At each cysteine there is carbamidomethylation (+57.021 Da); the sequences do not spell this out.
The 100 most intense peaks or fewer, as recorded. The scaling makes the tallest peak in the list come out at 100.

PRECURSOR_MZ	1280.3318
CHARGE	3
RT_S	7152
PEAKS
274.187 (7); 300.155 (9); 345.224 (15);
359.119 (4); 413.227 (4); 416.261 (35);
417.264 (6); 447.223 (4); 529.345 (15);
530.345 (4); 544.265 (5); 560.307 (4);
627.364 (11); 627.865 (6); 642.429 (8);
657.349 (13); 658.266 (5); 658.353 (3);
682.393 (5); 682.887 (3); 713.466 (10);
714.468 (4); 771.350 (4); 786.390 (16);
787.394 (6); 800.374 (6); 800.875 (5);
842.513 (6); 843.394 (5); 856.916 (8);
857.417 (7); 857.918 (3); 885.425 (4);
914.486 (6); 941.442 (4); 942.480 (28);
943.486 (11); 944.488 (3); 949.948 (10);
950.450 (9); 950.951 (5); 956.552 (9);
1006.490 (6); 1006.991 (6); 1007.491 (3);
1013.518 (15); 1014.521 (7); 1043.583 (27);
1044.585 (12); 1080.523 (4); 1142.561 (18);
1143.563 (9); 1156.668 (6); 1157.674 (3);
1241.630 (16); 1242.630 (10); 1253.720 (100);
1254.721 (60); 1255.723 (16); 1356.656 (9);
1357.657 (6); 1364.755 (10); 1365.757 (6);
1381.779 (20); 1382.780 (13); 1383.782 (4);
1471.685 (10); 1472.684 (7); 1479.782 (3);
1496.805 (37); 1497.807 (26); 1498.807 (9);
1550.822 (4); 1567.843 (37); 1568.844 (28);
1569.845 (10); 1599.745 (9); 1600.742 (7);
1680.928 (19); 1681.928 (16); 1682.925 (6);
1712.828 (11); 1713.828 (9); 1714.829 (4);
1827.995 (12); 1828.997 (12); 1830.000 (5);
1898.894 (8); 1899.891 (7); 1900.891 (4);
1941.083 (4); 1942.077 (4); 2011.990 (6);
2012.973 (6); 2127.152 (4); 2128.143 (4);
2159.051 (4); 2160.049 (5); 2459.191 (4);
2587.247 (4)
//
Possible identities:
- RQQMIEGVAEVDDQLGELFLADQPISNEALIAAVR 0.99
Modified residues: none | Molecular formula: C166H272N46O56S | Calculated monoisotopic mass: 3837.9571 Da | Mass error: +4.3 ppm | Share of listed intensity explained: 96% | Cleavages seen: 30 of 34 | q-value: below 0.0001 | Taxon: Myxococcus xanthus | Residues the ladder does not order: R1-Q3, G7-V8, V34-R35
Fragment assignments: y2 (274.187); y3 (345.224); y4 (416.261); y5 (529.345); y6 (642.429); y7 (713.466); y8 (842.513); y9 (956.552); y10 (1043.583); y11 (1156.668); y12 (1253.720); y12++ (627.364); y13 (1381.779); y14 (1496.805); y15 (1567.843); y16 (1680.928); y17 (1827.995); y18 (1941.083); y20 (2127.152); b3 (413.227); b4 (544.265); b5 (657.349); b6 (786.390); b8 (942.480); b9 (1013.518); b10 (1142.561); b11 (1241.630); b12 (1356.656); b13 (1471.685); b14 (1599.745); b14++ (800.374); b15 (1712.828); b15++ (856.916); b16++ (885.425); b17 (1898.894); b17++ (949.948); b18 (2011.990); b18++ (1006.490); b19 (2159.051); y13-NH3 (1364.755); y13-H2O++ (682.393); y14-NH3 (1479.782); y15-NH3 (1550.822); b17-NH3++ (941.442); a8 (914.486); internal IEG (300.155); internal DDQ (359.119); internal GELF (447.223); y4 M+1 (417.264); y5 M+1 (530.345); y12++ M+1 (627.865); b5 M+1 (658.353); y7 M+1 (714.468); b6 M+1 (787.394); b14++ M+1 (800.875); b15++ M+1 (857.417); b15++ M+2 (857.918); b8 M+1 (943.486); b8 M+2 (944.488); b17++ M+1 (950.450); b17++ M+2 (950.951); b18++ M+1 (1006.991); b18++ M+2 (1007.491); b9 M+1 (1014.521); y10 M+1 (1044.585); b10 M+1 (1143.563); y11 M+1 (1157.674); b11 M+1 (1242.630); y12 M+1 (1254.721); y12 M+2 (1255.723); b12 M+1 (1357.657); y13-NH3 M+1 (1365.757); y13 M+1 (1382.780); y13 M+2 (1383.782); b13 M+1 (1472.684); y14 M+1 (1497.807); y14 M+2 (1498.807); y15 M+1 (1568.844); y15 M+2 (1569.845); b14 M+1 (1600.742); y16 M+1 (1681.928); y16 M+2 (1682.925); b15 M+1 (1713.828); b15 M+2 (1714.829); y17 M+1 (1828.997); y17 M+2 (1830.000); b17 M+1 (1899.891); b17 M+2 (1900.891); y18 M+1 (1942.077); y20 M+1 (2128.143); b19 M+1 (2160.049)

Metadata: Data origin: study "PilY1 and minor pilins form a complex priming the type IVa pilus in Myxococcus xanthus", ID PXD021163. The sample originates from Myxococcus xanthus DK 1622. Enzyme used for proteolysis: trypsin. Data acquired on Q Exactive.